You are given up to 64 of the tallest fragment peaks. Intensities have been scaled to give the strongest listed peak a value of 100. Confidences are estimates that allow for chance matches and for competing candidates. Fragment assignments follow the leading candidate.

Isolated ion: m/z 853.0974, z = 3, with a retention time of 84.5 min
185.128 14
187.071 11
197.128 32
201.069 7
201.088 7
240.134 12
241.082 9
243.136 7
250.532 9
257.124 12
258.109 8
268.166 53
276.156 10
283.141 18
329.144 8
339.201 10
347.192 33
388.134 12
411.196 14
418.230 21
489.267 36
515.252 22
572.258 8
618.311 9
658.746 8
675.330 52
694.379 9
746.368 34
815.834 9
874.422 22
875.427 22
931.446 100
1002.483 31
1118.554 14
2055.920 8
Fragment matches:
276.16	y2 +EK
347.19	y3 +A
418.23	y4 +A
489.27	y5 +A
618.31	y6 +E
675.33	y7 +G
746.37	y8 +A
874.42	y10 +GA
931.45	y11 +G
1002.48	y12 +A
185.13	b2 +AI
572.26	b5 +EEE
187.07	internal GE
197.13	internal PV
201.09	internal EA
240.13	internal AAP
243.14	internal IE
257.12	internal AGGA
258.11	internal AGE
268.17	internal APV
329.14	internal AAGE
339.20	internal AAPV
388.13	internal EEE
875.43	y10 13C
Potential peptides:
1. AIEEEFGVTAAAPVAVAGGAAGEAAAEK (prob. 99%)
Calculated mass: 2556.2708 Da
Protein: Large ribosomal subunit protein bL12 (rplL, A0A0B6AB14)
Location: 24-51

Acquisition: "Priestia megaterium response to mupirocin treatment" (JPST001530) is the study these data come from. Organism of origin: Priestia megaterium NBRC 15308 = ATCC 14581. Recorded for this sample: strain: NBRC 15308 (ATCC 14581). The digesting enzyme was trypsin. Mass spectrometer used: Q Exactive.